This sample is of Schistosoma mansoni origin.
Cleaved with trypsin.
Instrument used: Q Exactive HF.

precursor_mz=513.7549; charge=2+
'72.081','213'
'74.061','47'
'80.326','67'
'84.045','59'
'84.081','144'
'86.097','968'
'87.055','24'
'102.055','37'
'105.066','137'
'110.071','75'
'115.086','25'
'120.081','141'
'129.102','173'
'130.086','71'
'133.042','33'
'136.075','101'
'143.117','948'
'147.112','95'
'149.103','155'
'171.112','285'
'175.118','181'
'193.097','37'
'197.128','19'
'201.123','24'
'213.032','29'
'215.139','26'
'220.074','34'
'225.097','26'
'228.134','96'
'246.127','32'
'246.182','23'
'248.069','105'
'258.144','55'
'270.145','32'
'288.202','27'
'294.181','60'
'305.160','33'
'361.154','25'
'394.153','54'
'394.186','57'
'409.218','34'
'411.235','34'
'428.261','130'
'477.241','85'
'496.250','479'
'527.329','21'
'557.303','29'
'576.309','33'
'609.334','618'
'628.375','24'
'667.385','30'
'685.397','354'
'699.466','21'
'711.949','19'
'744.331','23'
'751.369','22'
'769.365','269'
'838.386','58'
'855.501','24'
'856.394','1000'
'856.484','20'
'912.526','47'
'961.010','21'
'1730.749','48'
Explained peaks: L/I immonium 86.097; F immonium 120.081; C(cam) immonium 133.042; a(2) 143.117; b(2) 171.112; y(1) 175.118; internal IS 201.123; internal SC[Carbamidomethyl]-CO 220.074; internal SC[Carbamidomethyl] 248.069; b(3) 258.144; y(2)-NH3 305.160; internal ISC[Carbamidomethyl] 361.154; y(3) 409.218; y(4) 496.250; y(5) 609.334; y(6) 769.365; y(7)-H2O 838.386; y(7) 856.394
Sequence: GISC[Carbamidomethyl]LSSFR (near certain, 99%)
PTMs: carbamidomethylation on C4
Calculated monoisotopic mass: 1025.4964 Da
Precursor error: -1.1 ppm
Bond coverage: 6 of 8
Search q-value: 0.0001
Observed mass: 1025.495 Da
Residues whose order the peaks leave open: G1-I2, S7-F8